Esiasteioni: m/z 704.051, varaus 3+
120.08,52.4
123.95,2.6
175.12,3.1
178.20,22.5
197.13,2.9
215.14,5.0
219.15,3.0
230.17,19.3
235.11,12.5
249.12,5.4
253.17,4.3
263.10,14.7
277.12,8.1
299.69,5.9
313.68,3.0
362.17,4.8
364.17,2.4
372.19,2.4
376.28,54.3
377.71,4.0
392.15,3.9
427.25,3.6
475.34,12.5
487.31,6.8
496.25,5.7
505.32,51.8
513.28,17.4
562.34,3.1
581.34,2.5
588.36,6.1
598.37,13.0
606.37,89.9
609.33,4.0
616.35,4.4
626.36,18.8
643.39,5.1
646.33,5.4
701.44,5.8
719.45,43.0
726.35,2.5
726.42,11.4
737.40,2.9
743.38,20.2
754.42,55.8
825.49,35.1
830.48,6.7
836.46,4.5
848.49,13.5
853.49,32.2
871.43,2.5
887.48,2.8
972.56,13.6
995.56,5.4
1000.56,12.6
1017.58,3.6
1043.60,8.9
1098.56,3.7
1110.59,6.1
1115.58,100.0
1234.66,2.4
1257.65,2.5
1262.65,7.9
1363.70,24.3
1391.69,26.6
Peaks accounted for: 376.28 [y1 +K[TMT6plex]] | 505.32 [y2 +E] | 253.17 [y2²⁺] | 606.37 [y3 +T] | 719.45 [y4 +L] | 848.49 [y5 +E] | 995.56 [y6 +F] | 1110.59 [y7 +D] | 1257.65 [y8 +F] | 513.28 [b4] | 626.36 [b5 +I] | 313.68 [b5²⁺] | 754.42 [b6 +Q] | 377.71 [b6²⁺] | 853.49 [b7 +V] | 427.25 [b7²⁺] | 1000.56 [b8 +F] | 1115.58 [b9 +D] | 1262.65 [b10 +F] | 1391.69 [b11 +E] | 487.31 [y2-H2O] | 588.36 [y3-H2O] | 701.44 [y4-H2O] | 830.48 [y5-H2O] | 496.25 [b4-NH3] | 609.33 [b5-NH3] | 737.40 [b6-NH3] | 836.46 [b7-NH3] | 1098.56 [b9-NH3] | 598.37 [a5] | 726.42 [a6] | 825.49 [a7] | 972.56 [a8] | 1234.66 [a10] | 1363.70 [a11] | 197.13 [internal LT-H2O] | 215.14 [internal LT] | 235.11 [internal FD-CO] | 249.12 [internal FE-CO] | 263.10 [internal FD] | 277.12 [internal FE] | 362.17 [internal VFD] | 392.15 [internal DFE] | 120.08 [imm. F] | 230.17 [intact tag]
Sequence: IRENIQVFDFELTEK[TMT6plex]
Reliability: 0.99
Could also be: n/a
Modifications: a TMT 6/10/11-plex tag on K15
Matched intensity: 88%
Precursor neutral mass: 2109.131 Da
Residues the ladder does not order: I1-N4

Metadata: Taxon: Mus musculus. Conditions of this sample: run type: fraction series; material: liver; genotype: Hlcs floxed; time: 24 h fasted; tmt mix: eGFP-injected control and iCre-injected Hlcs liver knockout; fraction: 14. Cleavage enzyme: trypsin. Precursors were fragmented using HCD; instrument: Orbitrap Fusion Lumos.